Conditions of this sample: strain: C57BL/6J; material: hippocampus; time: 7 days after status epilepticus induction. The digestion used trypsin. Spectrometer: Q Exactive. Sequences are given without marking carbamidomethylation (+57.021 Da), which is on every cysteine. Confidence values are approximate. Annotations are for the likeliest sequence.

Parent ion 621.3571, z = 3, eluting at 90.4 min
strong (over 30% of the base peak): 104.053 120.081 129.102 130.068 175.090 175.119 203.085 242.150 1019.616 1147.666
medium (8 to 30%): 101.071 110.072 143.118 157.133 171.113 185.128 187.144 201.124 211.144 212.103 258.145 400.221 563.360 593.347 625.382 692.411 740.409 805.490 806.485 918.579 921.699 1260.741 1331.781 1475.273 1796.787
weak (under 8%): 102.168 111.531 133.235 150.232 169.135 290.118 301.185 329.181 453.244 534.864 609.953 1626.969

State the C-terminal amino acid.
Arginine, written R.

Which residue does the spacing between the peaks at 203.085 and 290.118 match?
Gap 87.033: serine (S), residue mass 87.032.

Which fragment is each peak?
| m/z | ion |
|---|---|
| 101.071 | imm(Q) |
| 104.053 | imm(M) |
| 120.081 | imm(F) |
| 143.118 | internal-AV-CO |
| 157.133 | internal-AI-CO |
| 171.113 | internal-AV |
| 175.090 | a(2) |
| 175.119 | y(1) |
| 185.128 | internal-AI |
| 203.085 | b(2) |
| 242.150 | internal-IQ |
| 258.145 | internal-SAV |
| 290.118 | b(3) |
| 329.181 | internal-ASAV |
| 563.360 | y(4) |
| 692.411 | y(5) |
| 805.490 | y(6) |
| 918.579 | y(7) |
| 1019.616 | y(8) |
| 1147.666 | y(9) |
| 1331.781 | y(11) |

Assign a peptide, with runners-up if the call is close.
1. MASAVAAIQTLLEFLKR (very strong, 99%)

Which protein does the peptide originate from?
Translation initiation factor eIF2B subunit alpha (Eif2b1, Q99LC8), residues 20 to 36.

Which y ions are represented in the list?
y1, y4, y5, y6, y7, y8, y9 and y11.

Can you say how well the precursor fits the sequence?
Since the calculated m/z is 621.3571, the error works out to 0.0 ppm.

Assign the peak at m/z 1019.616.
Ion y(8) is the peak at m/z 1019.616: the last 8 residues (TLLEFLKR), charge 1+.